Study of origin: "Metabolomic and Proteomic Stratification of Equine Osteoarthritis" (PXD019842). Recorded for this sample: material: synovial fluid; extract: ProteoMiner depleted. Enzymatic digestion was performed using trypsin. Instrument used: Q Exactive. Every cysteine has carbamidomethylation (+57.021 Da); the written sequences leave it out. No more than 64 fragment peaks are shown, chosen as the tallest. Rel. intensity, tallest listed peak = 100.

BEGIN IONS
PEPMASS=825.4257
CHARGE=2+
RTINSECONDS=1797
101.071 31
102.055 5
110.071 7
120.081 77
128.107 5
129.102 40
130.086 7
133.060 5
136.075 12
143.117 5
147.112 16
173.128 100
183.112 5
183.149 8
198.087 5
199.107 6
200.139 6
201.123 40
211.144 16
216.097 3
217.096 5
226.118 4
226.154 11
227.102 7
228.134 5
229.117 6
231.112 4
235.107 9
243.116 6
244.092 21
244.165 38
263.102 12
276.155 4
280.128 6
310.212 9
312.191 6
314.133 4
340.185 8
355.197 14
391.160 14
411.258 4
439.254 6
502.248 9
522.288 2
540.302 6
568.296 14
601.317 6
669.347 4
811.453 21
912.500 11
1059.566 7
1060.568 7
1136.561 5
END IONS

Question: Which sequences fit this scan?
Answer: TVFDQFTPLVEEPK - 0.99

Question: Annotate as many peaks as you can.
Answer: 101.07 (imm Q), 102.06 (imm E), 120.08 (imm F), 129.10 (y(1)-H2O), 130.09 (y(1)-NH3), 147.11 (y(1)), 173.13 (a(2)), 183.11 (b(2)-H2O), 183.15 (internal-PL-CO), 199.11 (internal-TP), 201.12 (b(2)), 211.14 (internal-PL), 216.10 (internal-DQ-CO), 226.15 (y(2)-H2O), 227.10 (internal-EP), 229.12 (internal-VE), 235.11 (internal-FD-CO), 244.09 (internal-DQ), 244.17 (y(2)), 263.10 (internal-FD), 310.21 (internal-PLV), 312.19 (internal-TPL), 355.20 (y(3)-H2O), 391.16 (internal-FDQ), 411.26 (internal-TPLV), 439.25 (internal-PLVE), 502.25 (y(4)), 568.30 (internal-PLVEE), 601.32 (y(5)), 811.45 (y(7)), 912.50 (y(8)), 1059.57 (y(9)), 1060.57 (y(9) 13C)